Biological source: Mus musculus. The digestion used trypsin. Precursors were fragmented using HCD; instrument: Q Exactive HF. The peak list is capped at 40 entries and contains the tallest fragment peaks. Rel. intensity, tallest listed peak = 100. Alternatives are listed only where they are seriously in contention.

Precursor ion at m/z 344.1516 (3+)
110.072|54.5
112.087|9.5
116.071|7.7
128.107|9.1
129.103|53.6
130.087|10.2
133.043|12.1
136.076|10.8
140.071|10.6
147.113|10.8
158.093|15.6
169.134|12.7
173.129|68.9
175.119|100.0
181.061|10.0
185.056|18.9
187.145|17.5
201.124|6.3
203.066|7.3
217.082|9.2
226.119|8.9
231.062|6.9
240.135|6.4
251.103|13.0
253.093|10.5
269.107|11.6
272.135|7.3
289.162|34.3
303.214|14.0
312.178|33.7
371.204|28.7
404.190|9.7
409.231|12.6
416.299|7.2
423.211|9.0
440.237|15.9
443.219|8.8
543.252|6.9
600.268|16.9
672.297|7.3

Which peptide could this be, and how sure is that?
SLDDC[Carbamidomethyl]QHR [99%]

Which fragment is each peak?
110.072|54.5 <imm. H>
112.087|9.5 <imm. R-17>
116.071|7.7 <unknown>
128.107|9.1 <unknown>
129.103|53.6 <unknown>
130.087|10.2 <unknown>
133.043|12.1 <imm. C(cam)>
136.076|10.8 <unknown>
140.071|10.6 <unknown>
147.113|10.8 <unknown>
158.093|15.6 <y1-17>
169.134|12.7 <unknown>
173.129|68.9 <a2>
175.119|100.0 <y1>
181.061|10.0 <unknown>
185.056|18.9 <unknown>
187.145|17.5 <unknown>
201.124|6.3 <b2>
203.066|7.3 <int. DD-28>
217.082|9.2 <unknown>
226.119|8.9 <unknown>
231.062|6.9 <int. DD>
240.135|6.4 <unknown>
251.103|13.0 <unknown>
253.093|10.5 <unknown>
269.107|11.6 <unknown>
272.135|7.3 <unknown>
289.162|34.3 <unknown>
303.214|14.0 <unknown>
312.178|33.7 <y2>
371.204|28.7 <unknown>
404.190|9.7 <unknown>
409.231|12.6 <unknown>
416.299|7.2 <unknown>
423.211|9.0 <y3-17>
440.237|15.9 <y3>
443.219|8.8 <unknown>
543.252|6.9 <unknown>
600.268|16.9 <y4>
672.297|7.3 <unknown>

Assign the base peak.
m/z 175.119 = y1; the last residue (R), charge 1+.

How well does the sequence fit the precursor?
By calculation the m/z is 344.1505, which means an error of +3.1 ppm.